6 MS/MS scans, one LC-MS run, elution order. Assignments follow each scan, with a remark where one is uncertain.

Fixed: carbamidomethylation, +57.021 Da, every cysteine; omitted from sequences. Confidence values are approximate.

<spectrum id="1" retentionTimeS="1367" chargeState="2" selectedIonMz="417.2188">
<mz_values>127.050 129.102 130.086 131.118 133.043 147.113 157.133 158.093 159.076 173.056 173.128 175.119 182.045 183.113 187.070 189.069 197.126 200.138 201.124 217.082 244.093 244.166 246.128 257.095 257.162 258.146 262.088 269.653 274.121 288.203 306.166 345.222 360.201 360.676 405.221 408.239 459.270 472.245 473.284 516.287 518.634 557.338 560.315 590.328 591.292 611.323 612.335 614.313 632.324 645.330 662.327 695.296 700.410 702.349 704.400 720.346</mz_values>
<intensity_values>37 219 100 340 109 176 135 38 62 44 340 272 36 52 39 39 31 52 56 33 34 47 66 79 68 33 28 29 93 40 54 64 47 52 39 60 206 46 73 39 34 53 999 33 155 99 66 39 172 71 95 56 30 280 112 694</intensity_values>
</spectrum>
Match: LCTNAVR - very likely
Modifications: only the fixed ones; Precursor mass error: +0.6 ppm; Explained intensity: 42%; Cleavages seen: 5 of 6
Marked peaks:
mz,ion
175.119,y1
345.222,y3
459.270,y4
560.315,y5
720.346,y6
360.676,y6(2+)
274.121,b2
158.093,y1-NH3
257.162,y2-NH3
246.128,a2
133.043,immonium C(cam)

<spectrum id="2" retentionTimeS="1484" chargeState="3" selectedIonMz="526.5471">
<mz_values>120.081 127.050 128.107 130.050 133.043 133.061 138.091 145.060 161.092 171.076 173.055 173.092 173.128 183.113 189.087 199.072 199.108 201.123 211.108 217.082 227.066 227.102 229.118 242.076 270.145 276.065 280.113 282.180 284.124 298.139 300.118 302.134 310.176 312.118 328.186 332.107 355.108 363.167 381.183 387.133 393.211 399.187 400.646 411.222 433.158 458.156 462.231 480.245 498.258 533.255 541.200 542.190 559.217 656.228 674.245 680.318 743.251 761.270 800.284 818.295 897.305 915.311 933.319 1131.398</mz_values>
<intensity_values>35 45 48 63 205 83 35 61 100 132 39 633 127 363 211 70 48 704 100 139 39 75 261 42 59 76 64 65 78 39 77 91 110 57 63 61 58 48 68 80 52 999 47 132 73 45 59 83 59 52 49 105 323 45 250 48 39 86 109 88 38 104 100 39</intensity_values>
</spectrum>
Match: not identified

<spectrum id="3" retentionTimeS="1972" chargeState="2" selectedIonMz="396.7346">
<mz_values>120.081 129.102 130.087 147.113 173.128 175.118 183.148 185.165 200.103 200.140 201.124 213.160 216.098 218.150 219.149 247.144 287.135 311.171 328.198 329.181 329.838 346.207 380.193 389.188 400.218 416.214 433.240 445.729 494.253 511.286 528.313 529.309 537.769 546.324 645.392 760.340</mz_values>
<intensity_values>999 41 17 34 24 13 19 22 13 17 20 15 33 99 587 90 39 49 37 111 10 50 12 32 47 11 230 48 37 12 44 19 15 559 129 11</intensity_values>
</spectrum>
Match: FVLSQAK - very likely
Modifications: none; Precursor mass error: +0.6 ppm; Explained intensity: 92%; Cleavages seen: 6 of 6
Marked peaks:
mz,ion
147.113,y1
218.150,y2
346.207,y3
433.240,y4
546.324,y5
645.392,y6
247.144,b2
129.102,y1-H2O
130.087,y1-NH3
200.140,y2-H2O
201.124,y2-NH3
328.198,y3-H2O
329.181,y3-NH3
416.214,y4-NH3
528.313,y5-H2O
219.149,a2
185.165,internal-VL-CO
200.103,internal-QA
213.160,internal-VL
216.098,internal-SQ
287.135,internal-SQA
400.218,internal-LSQA
120.081,immonium F

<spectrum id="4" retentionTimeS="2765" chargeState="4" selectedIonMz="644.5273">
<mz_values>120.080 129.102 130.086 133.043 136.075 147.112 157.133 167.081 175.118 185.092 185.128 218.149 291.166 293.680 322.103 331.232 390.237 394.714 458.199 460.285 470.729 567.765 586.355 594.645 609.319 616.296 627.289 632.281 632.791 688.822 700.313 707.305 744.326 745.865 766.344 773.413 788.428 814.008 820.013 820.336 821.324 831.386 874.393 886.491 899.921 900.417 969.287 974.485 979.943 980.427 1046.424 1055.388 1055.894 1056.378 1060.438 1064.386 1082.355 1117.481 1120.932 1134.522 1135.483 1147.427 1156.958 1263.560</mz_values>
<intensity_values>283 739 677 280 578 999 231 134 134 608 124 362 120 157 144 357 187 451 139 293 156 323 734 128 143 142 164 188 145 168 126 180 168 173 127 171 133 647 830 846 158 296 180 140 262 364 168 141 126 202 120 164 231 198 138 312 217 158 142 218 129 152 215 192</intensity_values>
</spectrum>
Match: unassigned

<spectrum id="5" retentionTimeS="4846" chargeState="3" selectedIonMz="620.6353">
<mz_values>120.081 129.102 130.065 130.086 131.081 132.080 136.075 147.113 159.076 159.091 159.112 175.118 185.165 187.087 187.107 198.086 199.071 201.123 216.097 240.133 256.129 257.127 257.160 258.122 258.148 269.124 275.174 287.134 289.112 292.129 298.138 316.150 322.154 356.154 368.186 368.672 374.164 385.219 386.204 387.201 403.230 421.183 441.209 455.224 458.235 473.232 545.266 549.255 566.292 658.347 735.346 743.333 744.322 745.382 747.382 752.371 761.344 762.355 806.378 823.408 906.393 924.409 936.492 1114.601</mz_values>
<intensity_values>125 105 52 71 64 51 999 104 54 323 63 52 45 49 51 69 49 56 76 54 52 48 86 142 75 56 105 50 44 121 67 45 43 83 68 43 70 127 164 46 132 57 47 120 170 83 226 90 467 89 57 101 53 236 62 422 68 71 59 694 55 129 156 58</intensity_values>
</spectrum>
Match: no confident match

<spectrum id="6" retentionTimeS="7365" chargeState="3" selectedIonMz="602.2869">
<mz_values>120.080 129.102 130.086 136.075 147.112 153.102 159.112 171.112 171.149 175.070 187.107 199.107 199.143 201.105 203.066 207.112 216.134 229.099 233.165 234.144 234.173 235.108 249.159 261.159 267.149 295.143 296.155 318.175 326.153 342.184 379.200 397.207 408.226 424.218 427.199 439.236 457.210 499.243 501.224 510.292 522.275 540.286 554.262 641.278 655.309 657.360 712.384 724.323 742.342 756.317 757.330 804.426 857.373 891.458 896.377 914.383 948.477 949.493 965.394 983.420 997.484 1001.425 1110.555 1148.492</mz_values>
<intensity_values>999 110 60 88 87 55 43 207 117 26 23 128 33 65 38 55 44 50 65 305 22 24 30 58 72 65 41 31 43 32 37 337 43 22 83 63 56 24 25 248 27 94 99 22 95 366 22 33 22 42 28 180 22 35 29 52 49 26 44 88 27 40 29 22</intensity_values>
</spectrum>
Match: not identified

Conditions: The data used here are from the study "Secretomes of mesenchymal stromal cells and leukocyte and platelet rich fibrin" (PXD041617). Sample from Homo sapiens. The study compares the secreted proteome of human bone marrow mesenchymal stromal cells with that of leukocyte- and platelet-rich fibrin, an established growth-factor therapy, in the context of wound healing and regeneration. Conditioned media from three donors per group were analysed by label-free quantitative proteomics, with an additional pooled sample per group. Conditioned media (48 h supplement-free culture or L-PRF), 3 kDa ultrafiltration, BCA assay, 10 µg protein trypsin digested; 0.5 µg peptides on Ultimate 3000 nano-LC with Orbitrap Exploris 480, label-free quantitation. Recorded for this sample: material: L-PRF conditioned medium; extract: conditioned medium, 3 kDa ultrafiltration. Proteins were cut into peptides with trypsin. The method of fragmentation was HCD.